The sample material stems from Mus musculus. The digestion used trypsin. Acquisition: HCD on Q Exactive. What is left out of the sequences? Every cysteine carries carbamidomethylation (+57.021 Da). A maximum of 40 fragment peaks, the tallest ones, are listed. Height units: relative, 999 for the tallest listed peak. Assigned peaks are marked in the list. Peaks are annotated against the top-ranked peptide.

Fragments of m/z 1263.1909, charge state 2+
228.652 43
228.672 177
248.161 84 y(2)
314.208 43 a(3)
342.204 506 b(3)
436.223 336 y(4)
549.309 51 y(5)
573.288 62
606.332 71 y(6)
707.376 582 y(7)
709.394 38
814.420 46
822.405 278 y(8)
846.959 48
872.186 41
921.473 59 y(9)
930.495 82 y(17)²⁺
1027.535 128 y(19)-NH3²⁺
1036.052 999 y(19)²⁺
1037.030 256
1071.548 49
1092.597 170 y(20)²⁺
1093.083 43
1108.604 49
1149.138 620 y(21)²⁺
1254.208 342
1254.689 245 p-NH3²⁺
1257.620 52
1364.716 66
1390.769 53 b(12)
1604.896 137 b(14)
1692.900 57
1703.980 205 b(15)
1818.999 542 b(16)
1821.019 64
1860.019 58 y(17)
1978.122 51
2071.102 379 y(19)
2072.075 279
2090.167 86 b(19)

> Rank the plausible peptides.
IDIIPNPQERTLTLVDTGIGMTK - 0.99

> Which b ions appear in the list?
b3, b12, b14, b15, b16 and b19.